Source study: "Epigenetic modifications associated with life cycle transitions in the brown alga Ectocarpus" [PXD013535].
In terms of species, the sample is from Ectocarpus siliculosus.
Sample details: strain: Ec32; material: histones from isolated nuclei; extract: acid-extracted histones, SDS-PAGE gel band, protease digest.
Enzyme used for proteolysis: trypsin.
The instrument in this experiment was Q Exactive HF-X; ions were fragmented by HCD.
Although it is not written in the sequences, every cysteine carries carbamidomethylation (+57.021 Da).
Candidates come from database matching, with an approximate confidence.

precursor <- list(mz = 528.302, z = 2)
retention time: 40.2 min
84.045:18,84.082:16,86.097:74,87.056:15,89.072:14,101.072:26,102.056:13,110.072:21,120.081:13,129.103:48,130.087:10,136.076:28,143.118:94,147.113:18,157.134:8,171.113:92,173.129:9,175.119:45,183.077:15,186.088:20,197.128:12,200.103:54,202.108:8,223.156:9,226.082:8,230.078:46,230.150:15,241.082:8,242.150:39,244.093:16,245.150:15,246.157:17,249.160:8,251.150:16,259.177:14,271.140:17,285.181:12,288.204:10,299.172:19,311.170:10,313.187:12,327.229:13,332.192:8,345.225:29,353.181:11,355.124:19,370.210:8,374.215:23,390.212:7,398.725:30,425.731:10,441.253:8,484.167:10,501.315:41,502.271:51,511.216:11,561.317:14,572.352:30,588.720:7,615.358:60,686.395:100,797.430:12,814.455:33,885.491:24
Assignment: GLAQAIQQAR
Est. probability: 0.99
PTMs: none
Intensity explained: 53%
Bond coverage: 8 of 9
From protein: Flagellar associated protein, transcriptional coactivator-like protein (Esi_0061_0121, D8LR14)
Taxon: Ectocarpus siliculosus
Observed mass: 1054.589 Da
Residues the ladder does not order: G1-L2
Labelled peaks: 686.40 [y6]; 143.12 [a2]; 171.11 [b2]; 86.10 [imm. L/I]; 615.36 [y5]; 200.10 [internal AQ]; 502.27 [y4]; 175.12 [y1]; 242.15 [b3]; 814.46 [y7]; 101.07 [imm. Q]; 885.49 [y8]; 374.22 [y3]; 84.05 [imm. Q-NH3]; 271.14 [internal AQA]; 246.16 [y2]; 797.43 [y7-NH3]; 313.19 [internal LAQ]; 353.18 [b4-NH3]; 370.21 [b4]